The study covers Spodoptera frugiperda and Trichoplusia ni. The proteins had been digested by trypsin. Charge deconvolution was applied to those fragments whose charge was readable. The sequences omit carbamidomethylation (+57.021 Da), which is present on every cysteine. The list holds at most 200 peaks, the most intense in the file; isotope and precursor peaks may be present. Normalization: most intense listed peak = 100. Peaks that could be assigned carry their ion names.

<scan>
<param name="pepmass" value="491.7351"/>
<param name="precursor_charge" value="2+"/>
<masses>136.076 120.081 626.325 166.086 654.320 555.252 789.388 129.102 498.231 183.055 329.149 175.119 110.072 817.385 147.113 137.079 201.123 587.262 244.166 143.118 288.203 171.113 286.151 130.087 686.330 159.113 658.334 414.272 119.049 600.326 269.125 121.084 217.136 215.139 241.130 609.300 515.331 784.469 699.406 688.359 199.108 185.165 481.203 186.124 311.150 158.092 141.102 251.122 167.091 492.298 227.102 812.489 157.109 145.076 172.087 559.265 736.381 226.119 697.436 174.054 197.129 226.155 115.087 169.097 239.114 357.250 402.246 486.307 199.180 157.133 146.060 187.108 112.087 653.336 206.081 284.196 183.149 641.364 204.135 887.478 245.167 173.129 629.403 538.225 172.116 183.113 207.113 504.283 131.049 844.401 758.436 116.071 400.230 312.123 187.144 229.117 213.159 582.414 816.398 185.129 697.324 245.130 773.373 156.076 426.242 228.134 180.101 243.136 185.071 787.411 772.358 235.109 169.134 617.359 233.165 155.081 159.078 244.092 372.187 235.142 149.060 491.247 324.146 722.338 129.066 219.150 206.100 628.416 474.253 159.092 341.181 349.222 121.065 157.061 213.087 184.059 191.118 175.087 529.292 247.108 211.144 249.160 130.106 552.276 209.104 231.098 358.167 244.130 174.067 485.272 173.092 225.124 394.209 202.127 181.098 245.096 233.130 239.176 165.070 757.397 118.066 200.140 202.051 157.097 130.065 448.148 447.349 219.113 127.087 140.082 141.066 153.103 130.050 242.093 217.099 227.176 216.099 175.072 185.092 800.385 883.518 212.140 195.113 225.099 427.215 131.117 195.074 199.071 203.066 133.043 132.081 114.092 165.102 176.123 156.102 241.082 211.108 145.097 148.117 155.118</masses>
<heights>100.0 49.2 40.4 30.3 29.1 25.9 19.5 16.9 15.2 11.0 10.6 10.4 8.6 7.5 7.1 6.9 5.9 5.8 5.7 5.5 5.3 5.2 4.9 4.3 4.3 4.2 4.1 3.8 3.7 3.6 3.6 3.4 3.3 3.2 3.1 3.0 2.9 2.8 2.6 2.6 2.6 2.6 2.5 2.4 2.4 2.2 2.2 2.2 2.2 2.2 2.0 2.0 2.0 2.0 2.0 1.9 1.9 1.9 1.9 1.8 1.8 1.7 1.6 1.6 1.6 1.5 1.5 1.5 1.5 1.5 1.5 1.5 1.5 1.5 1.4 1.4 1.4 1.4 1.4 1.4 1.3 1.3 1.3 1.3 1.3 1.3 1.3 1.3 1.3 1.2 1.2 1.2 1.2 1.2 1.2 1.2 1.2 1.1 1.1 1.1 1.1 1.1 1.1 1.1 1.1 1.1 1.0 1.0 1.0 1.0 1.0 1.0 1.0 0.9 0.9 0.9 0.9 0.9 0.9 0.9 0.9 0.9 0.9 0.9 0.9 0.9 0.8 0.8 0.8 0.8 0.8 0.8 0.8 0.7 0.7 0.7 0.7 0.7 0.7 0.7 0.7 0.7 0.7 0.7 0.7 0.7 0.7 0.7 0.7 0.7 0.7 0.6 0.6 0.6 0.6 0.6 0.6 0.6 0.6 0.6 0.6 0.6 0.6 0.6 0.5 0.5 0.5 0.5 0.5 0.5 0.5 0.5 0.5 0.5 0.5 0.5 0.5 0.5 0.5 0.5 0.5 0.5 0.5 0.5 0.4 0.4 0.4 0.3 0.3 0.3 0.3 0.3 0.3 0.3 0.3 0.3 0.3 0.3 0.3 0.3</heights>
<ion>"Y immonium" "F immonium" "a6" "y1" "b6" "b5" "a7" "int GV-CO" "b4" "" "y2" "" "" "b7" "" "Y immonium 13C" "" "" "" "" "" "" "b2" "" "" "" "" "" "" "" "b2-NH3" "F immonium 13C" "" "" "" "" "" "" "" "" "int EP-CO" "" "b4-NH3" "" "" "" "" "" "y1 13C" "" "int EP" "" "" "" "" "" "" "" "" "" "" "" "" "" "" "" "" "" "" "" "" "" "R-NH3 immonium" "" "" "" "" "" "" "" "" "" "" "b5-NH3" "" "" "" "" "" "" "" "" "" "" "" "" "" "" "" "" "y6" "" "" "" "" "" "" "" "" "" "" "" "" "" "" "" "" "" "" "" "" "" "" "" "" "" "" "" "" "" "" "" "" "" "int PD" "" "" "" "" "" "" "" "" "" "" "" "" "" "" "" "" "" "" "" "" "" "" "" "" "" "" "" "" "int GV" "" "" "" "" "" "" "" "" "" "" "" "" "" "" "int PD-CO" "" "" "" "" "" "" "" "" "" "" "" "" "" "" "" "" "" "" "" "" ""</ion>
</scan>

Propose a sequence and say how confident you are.
#1 REPDGVYF - good, 95%

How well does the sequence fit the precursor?
The m/z should be 491.7351 in theory, so the error is +0.1 ppm.